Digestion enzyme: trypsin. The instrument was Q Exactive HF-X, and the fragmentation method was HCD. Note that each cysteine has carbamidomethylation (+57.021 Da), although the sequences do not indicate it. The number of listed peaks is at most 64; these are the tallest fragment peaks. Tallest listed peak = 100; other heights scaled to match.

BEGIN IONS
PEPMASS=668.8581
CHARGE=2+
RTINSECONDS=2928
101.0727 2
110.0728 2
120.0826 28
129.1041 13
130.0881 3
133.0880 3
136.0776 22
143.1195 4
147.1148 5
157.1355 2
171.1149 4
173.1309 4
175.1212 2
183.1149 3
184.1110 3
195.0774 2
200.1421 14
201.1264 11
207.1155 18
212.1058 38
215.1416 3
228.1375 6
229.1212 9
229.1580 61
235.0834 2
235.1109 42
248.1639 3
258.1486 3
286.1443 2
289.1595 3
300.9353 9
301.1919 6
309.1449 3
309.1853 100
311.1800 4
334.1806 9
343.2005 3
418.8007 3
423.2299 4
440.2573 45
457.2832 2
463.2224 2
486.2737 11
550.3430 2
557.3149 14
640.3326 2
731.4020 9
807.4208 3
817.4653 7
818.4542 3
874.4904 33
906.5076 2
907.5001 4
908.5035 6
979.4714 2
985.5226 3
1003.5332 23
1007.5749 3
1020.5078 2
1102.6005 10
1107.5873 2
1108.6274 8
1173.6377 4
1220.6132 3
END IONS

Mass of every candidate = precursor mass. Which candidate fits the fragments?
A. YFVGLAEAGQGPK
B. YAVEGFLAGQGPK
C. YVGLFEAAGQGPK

Answer: B
The b and y ions that match come to 5 for A, 12 for B and 5 for C.

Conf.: near certain
Marked peaks: 147.11 [y1], 301.19 [y3], 486.27 [y5], 557.31 [y6], 817.47 [y8], 874.49 [y9], 1003.53 [y10], 1102.60 [y11], 1173.64 [y12], 235.11 [b2], 334.18 [b3], 463.22 [b4], 129.10 [y1-H2O], 130.09 [y1-NH3], 985.52 [y10-H2O], 207.12 [a2], 286.14 [internal VEG], 101.07 [immonium Q], 120.08 [immonium F], 136.08 [immonium Y]